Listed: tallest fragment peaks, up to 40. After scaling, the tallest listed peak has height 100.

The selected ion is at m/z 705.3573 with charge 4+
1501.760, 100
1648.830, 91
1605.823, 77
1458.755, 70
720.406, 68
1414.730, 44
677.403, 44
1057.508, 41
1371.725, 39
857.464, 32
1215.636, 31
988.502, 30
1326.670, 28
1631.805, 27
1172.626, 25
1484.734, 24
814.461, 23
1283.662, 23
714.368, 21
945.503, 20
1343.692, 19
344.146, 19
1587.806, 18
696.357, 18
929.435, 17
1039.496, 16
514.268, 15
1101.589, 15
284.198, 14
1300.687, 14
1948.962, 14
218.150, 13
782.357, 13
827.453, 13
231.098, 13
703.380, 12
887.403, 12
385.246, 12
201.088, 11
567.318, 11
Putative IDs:
1. GLLTEAELDDIFSAQNLMHPAYK(carb)AK | fairly confident, 85%
PTMs: carbamylation on K23 | Elemental formula: C125H196N32O40S | Theoretical neutral mass: 2817.4007 Da | Explained intensity: 63% | Bond coverage: 15 of 24 | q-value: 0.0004 | Observed mass: 2817.400 Da | Residues whose order the peaks leave open: G1-L3, E5-E7, P20-K23, A24-K25
Peak assignments: 201.088 (internal EA), 218.150 (y2), 231.098 (internal TE), 284.198 (b3), 344.146 (internal LDD), 385.246 (b4), 567.318 (b6-H2O), 696.357 (b7-H2O), 703.380 (y6-NH3), 714.368 (b7), 720.406 (y6), 827.453 (b8), 857.464 (y7), 988.502 (y8), 1039.496 (b10-H2O), 1057.508 (b10), 1101.589 (y9), 1215.636 (y10), 1326.670 (y11-NH3), 1343.692 (y11), 1414.730 (y12), 1484.734 (y13-NH3), 1501.760 (y13), 1631.805 (y14-NH3), 1648.830 (y14)

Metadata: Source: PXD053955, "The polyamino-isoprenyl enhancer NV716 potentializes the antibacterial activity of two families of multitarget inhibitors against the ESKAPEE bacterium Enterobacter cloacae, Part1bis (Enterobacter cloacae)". The sample was taken from Enterobacter cloacae. Sample conditions: strain: ATCC 23355; material: cell lysate; extract: streptavidin enrichment of click-labelled proteins. The protease used was trypsin. Source instrument: Q Exactive Plus. Note that fragments of known charge are reported as if singly charged.